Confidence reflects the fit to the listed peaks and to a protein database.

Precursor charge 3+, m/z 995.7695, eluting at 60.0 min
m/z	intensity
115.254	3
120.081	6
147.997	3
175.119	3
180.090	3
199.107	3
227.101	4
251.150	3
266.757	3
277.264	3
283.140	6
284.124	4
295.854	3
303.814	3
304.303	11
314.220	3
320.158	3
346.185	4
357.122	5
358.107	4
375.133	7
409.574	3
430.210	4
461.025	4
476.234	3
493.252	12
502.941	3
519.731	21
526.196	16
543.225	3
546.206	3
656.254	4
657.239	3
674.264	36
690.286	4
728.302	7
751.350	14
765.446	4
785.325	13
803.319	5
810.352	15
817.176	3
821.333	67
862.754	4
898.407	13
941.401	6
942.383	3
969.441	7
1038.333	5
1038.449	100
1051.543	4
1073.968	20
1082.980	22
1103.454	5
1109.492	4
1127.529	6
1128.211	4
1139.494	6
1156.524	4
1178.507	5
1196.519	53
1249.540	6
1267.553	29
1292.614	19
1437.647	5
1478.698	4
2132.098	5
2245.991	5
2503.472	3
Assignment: QMDPAMFPGQMAGGEGLAGTPMGMEFGGGR - 99%
Molecular formula: C125H193N35O40S5
Calculated mass: 2984.2748 Da
Backbone bonds with an ion: 15 of 29
From protein: B-cell CLL/lymphoma 9-like protein (BCL9L, Q86UU0)
Measured neutral mass: 2984.287 Da
Order taken from the database: Q1-D3, P4-A5, P8-Q10, M11-E15, G16-L17, G23-E25
Identified fragments: y1 = 175.119, y4 = 346.185, y5 = 493.252, y8 = 810.352, y9 = 941.401, y10 = 1038.449, y10^2 = 519.731, y11 = 1139.494, y12 = 1196.519, y13 = 1267.553, y15 = 1437.647, y23^2 = 1082.980, y24^2 = 1156.524, b3 = 375.133, b5 = 543.225, b6 = 674.264, b7 = 821.333, b10 = 1103.454, y12-H2O = 1178.507, y13-H2O = 1249.540, y23-H2O^2 = 1073.968, b3-H2O = 357.122, b3-NH3 = 358.107, b5-NH3 = 526.196, b6-H2O = 656.254, b6-NH3 = 657.239, b7-H2O = 803.319, internal TP = 199.107, internal PGQ = 283.140, internal DPA = 284.124, internal FPGQ = 430.210, internal PMGME = 546.206, imm(F) = 120.081

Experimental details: The sample analysed here came from Homo sapiens. Experimental condition: strain: U2OS; material: cells; method: Q Exactive HF; fraction: F5. Proteins were subjected to digestion with trypsin. Ion dissociation was performed by HCD.